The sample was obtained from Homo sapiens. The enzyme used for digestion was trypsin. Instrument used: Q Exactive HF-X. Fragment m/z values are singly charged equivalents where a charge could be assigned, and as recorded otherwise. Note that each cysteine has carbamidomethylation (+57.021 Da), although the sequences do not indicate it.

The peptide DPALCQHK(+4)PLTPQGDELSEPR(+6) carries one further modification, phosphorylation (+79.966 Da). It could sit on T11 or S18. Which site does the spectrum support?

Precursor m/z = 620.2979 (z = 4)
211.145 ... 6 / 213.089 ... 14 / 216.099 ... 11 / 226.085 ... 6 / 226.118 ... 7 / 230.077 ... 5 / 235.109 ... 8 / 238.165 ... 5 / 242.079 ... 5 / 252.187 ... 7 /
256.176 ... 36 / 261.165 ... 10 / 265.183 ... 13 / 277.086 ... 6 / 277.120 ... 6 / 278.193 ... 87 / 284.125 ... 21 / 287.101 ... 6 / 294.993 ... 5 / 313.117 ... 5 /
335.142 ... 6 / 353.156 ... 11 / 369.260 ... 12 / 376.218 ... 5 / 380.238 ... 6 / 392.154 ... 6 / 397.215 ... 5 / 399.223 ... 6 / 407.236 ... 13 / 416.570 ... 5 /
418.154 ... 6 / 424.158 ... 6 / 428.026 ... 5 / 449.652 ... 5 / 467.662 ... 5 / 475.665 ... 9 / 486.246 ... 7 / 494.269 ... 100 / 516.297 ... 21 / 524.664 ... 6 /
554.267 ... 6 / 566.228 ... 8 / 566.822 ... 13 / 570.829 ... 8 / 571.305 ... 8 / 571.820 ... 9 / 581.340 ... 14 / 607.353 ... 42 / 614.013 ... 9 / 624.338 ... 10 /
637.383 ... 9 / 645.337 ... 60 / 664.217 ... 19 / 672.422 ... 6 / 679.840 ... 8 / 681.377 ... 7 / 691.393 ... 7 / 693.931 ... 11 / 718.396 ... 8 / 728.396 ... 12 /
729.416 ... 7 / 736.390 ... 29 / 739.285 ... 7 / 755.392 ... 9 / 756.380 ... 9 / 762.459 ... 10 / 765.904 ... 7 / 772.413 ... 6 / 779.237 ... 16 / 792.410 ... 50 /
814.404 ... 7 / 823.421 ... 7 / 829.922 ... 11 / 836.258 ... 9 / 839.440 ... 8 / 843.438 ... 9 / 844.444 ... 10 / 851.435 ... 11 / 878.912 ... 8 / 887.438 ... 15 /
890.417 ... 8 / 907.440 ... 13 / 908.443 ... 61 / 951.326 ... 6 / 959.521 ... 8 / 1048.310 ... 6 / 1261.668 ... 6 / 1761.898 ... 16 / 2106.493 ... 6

The ions y4+ at 494.269, y5+ at 607.353 and y8+ at 908.443 fit T11 and not S18. With the modification at T11, the peptide reads DPALCQHK(+4)PLT(ph)PQGDELSEPR(+6).

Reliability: near certain
Annotated peaks:
  213.09 b2+
  261.17 y2-NH3+
  278.19 y2+
  284.13 b3+
  397.22 b4+
  407.24 y3+
  494.27 y4+
  607.35 y5+
  624.34 b11-H3PO4++
  736.39 y6+
  887.44 b16-H3PO4++
  908.44 y8+